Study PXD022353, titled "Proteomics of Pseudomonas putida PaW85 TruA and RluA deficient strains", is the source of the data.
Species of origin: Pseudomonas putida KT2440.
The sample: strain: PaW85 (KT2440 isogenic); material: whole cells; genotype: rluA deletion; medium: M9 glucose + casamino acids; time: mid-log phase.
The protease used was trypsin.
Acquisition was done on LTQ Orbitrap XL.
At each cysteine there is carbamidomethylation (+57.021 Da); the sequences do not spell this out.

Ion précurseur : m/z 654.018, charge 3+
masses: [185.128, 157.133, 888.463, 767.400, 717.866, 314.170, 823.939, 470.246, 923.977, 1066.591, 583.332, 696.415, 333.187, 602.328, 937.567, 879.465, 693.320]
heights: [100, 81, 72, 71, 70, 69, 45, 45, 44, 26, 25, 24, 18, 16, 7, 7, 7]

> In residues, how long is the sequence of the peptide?
The peptide is 17 residues long.

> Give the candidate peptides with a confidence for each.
{"LAELVCAHEQILLHGTR": "99%"}

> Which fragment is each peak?
333.187 is y(3) | 470.246 is y(4) | 583.332 is y(5) | 696.415 is y(6) | 937.567 is y(8) | 1066.591 is y(9) | 602.328 is y(10)^2+ | 717.866 is y(12)^2+ | 767.400 is y(13)^2+ | 823.939 is y(14)^2+ | 888.463 is y(15)^2+ | 923.977 is y(16)^2+ | 185.128 is b(2) | 314.170 is b(3) | 879.465 is y(15)-H2O^2+ | 157.133 is a(2)

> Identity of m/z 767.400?
The identity of the m/z 767.400 peak is y(13)^2+: the last 13 residues (VCAHEQILLHGTR), charge 2+.

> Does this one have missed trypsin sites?
No.

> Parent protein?
Transcriptional regulator, TetR family (PP_1497, Q88MS2), residues 165 to 181.

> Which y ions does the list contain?
y3, y4, y5, y6, y8, y9, y10, y12, y13, y14, y15 and y16.